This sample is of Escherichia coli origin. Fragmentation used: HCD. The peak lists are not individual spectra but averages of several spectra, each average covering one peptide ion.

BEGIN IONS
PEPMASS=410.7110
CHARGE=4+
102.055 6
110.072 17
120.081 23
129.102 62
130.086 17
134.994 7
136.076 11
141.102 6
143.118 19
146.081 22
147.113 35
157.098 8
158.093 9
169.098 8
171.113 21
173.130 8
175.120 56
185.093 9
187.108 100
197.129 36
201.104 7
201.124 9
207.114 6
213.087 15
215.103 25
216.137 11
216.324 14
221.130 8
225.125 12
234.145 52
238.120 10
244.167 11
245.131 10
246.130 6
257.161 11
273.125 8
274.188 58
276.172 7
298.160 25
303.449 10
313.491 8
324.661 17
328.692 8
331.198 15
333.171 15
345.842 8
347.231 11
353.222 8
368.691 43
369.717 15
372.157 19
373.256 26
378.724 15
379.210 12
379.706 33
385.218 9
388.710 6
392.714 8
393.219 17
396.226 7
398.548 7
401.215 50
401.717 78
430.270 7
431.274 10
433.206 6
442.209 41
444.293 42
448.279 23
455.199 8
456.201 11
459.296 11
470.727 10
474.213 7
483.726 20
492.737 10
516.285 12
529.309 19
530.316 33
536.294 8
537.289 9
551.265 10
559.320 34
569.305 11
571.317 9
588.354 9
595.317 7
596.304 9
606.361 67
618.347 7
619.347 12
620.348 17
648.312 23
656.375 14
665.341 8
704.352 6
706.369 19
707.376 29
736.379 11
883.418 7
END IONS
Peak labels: 175.120 [y1 +R] | 274.188 [y2 +V] | 373.256 [y3 +V] | 444.293 [y4 +A] | 559.320 [y5 +D] | 656.375 [y6 +P] | 328.692 [y6^2] | 379.210 [y7^2 +T] | 536.294 [b4] | 665.341 [b5 +E] | 333.171 [b5^2] | 736.379 [b6 +A] | 368.691 [b6^2] | 246.130 [b6^3] | 883.418 [b7 +M[+15.9949]] | 442.209 [b7^2] | 492.737 [b8^2 +T] | 158.093 [y1-17] | 257.161 [y2-17] | 648.312 [b5-17] | 324.661 [b5-17^2] | 433.206 [b7-18^2] | 483.726 [b8-18^2] | 102.055 [imm(E)] | 110.072 [imm(H)]
Putative IDs:
1. LRHEEAM[+15.9949]TPDAVVR	confident, 99%
Molecular formula: C68H114N22O23S
Calculated mass: 1638.8148 Da
Bond coverage: 10 of 13
Protein match: Glucarate dehydratase (gudD, P0AES2)
Residues: 177-190
Stretches of unproven order: L1-E4